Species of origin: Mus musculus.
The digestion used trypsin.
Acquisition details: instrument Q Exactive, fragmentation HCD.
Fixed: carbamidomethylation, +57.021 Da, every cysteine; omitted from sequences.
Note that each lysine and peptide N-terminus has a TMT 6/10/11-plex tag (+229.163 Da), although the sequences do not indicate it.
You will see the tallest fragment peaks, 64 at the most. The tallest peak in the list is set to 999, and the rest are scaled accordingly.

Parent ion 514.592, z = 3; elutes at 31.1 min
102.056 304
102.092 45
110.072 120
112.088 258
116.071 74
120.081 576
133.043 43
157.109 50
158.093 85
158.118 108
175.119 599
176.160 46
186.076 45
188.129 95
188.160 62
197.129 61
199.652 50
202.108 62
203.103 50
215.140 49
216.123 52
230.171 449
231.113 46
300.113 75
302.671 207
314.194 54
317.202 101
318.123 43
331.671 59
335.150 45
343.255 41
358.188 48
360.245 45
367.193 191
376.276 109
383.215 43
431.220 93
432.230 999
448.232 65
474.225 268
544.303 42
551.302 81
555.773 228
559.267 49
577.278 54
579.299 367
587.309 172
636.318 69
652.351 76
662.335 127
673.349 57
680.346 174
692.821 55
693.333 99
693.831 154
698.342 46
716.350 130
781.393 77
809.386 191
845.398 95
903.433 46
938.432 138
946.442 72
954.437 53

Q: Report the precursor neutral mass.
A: 1540.754 Da; that is (m/z − 1.00728) times 3.

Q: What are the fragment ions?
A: {"175.119": "y1 +R", "302.671": "y4++ +ICR", "367.193": "y5++ +E", "555.773": "y8++ +FTE", "317.202": "b1 +S", "432.230": "b2 +D", "579.299": "b3 +F", "680.346": "b4 +T", "809.386": "b5 +E", "938.432": "b6 +E", "157.109": "y1-H2O", "158.093": "y1-NH3", "314.194": "y2-NH3", "474.225": "y3-NH3", "587.309": "y4-NH3", "716.350": "y5-NH3", "358.188": "y5-H2O++", "845.398": "y6-NH3", "946.442": "y7-NH3", "662.335": "b4-H2O", "551.302": "a3", "652.351": "a4", "781.393": "a5", "559.267": "internal EICR", "102.056": "immonium E", "112.088": "immonium R-NH3", "120.081": "immonium F", "133.043": "immonium C(cam)", "230.171": "whole tag"}

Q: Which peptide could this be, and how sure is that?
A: SDFTEEICRR 0.99

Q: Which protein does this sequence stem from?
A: Isocitrate dehydrogenase [NAD] subunit alpha, mitochondrial (Idh3a, Q9D6R2), residues 352 to 361.

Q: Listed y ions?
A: y1, y4, y5 and y8.

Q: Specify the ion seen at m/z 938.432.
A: At m/z 938.432: b6, corresponding to the first 6 residues (SDFTEE), charge 1+.

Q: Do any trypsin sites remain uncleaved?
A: The peptide has 1, after R9.